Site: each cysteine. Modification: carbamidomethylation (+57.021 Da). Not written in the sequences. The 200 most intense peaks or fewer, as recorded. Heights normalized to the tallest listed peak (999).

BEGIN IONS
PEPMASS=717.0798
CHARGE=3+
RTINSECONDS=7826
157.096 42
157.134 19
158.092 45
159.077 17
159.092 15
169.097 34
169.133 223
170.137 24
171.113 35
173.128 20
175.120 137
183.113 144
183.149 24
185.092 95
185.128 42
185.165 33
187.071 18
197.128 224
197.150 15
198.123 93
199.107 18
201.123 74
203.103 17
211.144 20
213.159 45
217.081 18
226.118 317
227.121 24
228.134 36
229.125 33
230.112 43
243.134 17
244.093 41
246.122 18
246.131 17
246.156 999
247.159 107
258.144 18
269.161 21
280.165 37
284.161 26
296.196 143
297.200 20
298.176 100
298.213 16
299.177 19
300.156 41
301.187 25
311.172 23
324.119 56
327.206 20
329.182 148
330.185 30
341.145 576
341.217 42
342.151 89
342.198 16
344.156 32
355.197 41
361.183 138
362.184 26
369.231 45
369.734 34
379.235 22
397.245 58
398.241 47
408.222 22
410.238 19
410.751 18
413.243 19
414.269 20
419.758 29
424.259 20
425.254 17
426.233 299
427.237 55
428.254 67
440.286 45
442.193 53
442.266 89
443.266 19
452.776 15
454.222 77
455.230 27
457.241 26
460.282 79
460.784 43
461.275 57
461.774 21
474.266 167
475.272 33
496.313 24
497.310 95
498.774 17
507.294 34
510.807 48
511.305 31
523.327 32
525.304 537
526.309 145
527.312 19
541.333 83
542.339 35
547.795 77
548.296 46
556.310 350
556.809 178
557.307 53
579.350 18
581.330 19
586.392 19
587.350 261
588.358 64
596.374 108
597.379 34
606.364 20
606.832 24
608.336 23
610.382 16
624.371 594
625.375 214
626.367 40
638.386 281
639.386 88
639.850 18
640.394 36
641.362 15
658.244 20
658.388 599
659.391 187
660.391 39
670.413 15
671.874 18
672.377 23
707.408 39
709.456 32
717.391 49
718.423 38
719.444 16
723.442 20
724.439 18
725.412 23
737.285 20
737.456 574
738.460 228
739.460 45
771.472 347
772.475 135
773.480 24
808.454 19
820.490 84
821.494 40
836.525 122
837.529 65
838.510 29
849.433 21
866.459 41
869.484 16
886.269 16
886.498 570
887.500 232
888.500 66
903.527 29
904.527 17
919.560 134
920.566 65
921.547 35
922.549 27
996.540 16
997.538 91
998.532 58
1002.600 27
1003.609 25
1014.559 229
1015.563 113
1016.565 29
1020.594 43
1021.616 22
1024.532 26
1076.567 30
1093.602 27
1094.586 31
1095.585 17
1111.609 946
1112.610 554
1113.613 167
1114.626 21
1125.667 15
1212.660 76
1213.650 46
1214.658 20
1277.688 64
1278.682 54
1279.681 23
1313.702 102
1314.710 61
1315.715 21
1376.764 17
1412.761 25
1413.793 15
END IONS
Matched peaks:
175.120 → y1+ +R
246.156 → y2+ +A
361.183 → y3+ +D
474.266 → y4+ +L
587.350 → y5+ +L
658.388 → y6+ +A
771.472 → y7+ +I
886.498 → y8+ +D
1014.559 → y9+ +Q
1111.609 → y10+ +P
556.310 → y10++
1212.660 → y11+ +T
606.832 → y11++
1313.702 → y12+ +T
1412.761 → y13+ +V
197.128 → b2+ +VP
296.196 → b3+ +V
397.245 → b4+ +T
525.304 → b6+ +GA
624.371 → b7+ +V
737.456 → b8+ +I
836.525 → b9+ +V
158.092 → y1-NH3+
344.156 → y3-NH3+
457.241 → y4-NH3+
641.362 → y6-NH3+
996.540 → y9-H2O+
997.538 → y9-NH3+
498.774 → y9-H2O++
1093.602 → y10-H2O+
1094.586 → y10-NH3+
547.795 → y10-NH3++
379.235 → b4-H2O+
507.294 → b6-H2O+
606.364 → b7-H2O+
719.444 → b8-H2O+
919.560 → b10-H2O+
169.133 → a2+
497.310 → a6+
596.374 → a7+
709.456 → a8+
157.134 → int(IA-CO)
159.077 → int(TG)
171.113 → int(AV)
173.128 → int(VT-CO)
183.113 → int(VT-H2O)
185.092 → int(TT-H2O)
185.128 → int(IA)
185.165 → int(VI-CO)
187.071 → int(DA)
198.123 → int(PQ-CO)
199.107 → int(TP)
201.123 → int(VT)
203.103 → int(TT)
213.159 → int(VI)
226.118 → int(PQ)
228.134 → int(GAV)
230.112 → int(TGA)
244.093 → int(QD)
258.144 → int(VTG)
280.165 → int(PVT-H2O)
298.176 → int(PVT)
298.213 → int(IAL)
300.156 → int(TTP)
329.182 → int(VTGA)
341.145 → int(PQD)
341.217 → int(GAVI)
355.197 → int(PVTG)
426.233 → int(PVTGA)
442.193 → int(TPQD)
170.137 → a2+ iso1
227.121 → int(PQ) iso1
247.159 → y2+ iso1
297.200 → b3+ iso1
299.177 → int(PVT) iso1
330.185 → int(VTGA) iso1
342.151 → int(PQD) iso1
362.184 → y3+ iso1
427.237 → int(PVTGA) iso1
475.272 → y4+ iso1
526.309 → b6+ iso1
527.312 → b6+ iso2
548.296 → y10-NH3++ iso1
556.809 → y10++ iso1
557.307 → y10++ iso2
588.358 → y5+ iso1
597.379 → a7+ iso1
625.375 → b7+ iso1
659.391 → y6+ iso1
660.391 → y6+ iso2
738.460 → b8+ iso1
739.460 → b8+ iso2
772.475 → y7+ iso1
773.480 → y7+ iso2
837.529 → b9+ iso1
887.500 → y8+ iso1
888.500 → y8+ iso2
920.566 → b10-H2O+ iso1
1015.563 → y9+ iso1
1016.565 → y9+ iso2
1095.585 → y10-NH3+ iso1
1112.610 → y10+ iso1
1113.613 → y10+ iso2
1114.626 → y10+ iso3
1314.710 → y12+ iso1
1315.715 → y12+ iso2
Possible sequences:
- VPVTGAVIVTTPQDIALLDAR, confident
Mods: none
Mass error: +1.0 ppm
Explained intensity: 81%
Protein: Iron-sulfur cluster carrier protein (mrp, Q1LJN6)
Location: 228-248
Species: Cupriavidus metallidurans
Measured neutral mass: 2148.218 Da
Order not fixed by the main ion series: V1-P2, G5-A6

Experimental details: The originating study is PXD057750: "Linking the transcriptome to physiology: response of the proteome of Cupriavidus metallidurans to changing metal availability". Sample organism: Cupriavidus metallidurans CH34. The sample: medium: Tris-buffered mineral salt medium with sodium gluconate. Enzymatic digestion was performed using trypsin. The fragmentation method was HCD, and the measurements were made on Orbitrap Exploris 480.